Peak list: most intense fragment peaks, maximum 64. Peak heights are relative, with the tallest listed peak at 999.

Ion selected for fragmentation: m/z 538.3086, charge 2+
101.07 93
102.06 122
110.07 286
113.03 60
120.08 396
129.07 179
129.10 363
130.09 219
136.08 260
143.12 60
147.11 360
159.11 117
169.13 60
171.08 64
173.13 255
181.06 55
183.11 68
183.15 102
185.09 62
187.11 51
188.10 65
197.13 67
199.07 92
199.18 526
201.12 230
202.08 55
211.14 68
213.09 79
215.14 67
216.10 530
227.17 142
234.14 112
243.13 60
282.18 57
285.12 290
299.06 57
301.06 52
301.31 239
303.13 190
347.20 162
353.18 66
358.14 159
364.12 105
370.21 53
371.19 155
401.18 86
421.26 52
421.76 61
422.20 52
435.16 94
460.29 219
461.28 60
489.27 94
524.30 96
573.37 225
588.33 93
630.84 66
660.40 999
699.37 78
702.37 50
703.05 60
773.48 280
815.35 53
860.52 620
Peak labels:
y(3) +RTA: 347.20
y(4) +I: 460.29
y(5) +L: 573.37
y(6) +S: 660.40
y(7) +L: 773.48
y(8) +S: 860.52
b(2) +TN: 216.10
b(3) +S: 303.13
y(8)-18^2: 421.76
b(2)-17: 199.07
b(3)-18: 285.12
a(2): 188.10
Match: TNSLSLIRTA
Estimated confidence: very high, 99%
Close rivals: nothing close
Modifications: none | Formula: C45H82N14O16 | Monoisotopic mass: 1074.6033 Da | Error: -0.6 ppm | Intensity explained: 36% | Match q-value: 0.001 | Residues the ladder does not order: T1-N2, R8-A10

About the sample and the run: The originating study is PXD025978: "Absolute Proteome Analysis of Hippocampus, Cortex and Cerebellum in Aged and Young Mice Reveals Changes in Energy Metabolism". Material from Mus musculus was analysed. Conditions of this sample: strain: C57BL/10J; extract: SDS lysate, MED FASP LysC and trypsin digest. Enzyme used for proteolysis: trypsin. Instrument: Q Exactive HF, HCD.